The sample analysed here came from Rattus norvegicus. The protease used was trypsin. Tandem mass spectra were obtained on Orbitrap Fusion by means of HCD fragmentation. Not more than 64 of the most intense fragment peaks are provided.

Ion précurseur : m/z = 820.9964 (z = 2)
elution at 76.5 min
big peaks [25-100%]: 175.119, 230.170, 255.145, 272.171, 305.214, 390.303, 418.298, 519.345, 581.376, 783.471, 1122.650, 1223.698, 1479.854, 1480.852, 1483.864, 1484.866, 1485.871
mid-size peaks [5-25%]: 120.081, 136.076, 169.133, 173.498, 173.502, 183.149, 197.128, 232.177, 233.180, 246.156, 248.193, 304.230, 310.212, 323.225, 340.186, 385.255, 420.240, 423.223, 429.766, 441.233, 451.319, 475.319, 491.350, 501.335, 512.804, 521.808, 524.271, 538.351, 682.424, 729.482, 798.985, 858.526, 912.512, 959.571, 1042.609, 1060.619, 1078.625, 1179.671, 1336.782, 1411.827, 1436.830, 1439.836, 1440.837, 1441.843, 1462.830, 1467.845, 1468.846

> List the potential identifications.
[+304.2071]-ITPLETTPVIPR (99%)

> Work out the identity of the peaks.
mz,ion
175.119,y1
272.171,y2
385.255,y3
581.376,y5
682.424,y6
783.471,y7
912.512,y8
1122.650,y10
1223.698,y11
418.298,b1
519.345,b2
729.482,b4
858.526,b5
959.571,b6
1060.619,b7
255.145,y2-NH3
501.335,b2-H2O
1042.609,b7-H2O
390.303,a1
491.350,a2
169.133,int PV-CO
197.128,int PV
310.212,int PVI
340.186,int PLE
441.233,int TPLE
305.214,whole tag

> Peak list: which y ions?
y1, y2, y3, y5, y6, y7, y8, y10 and y11.

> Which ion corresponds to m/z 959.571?
The signal at m/z 959.571 corresponds to b6, namely the first 6 residues (ITPLET), charge 1+.

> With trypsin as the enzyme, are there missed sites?
Missed cleavages: none.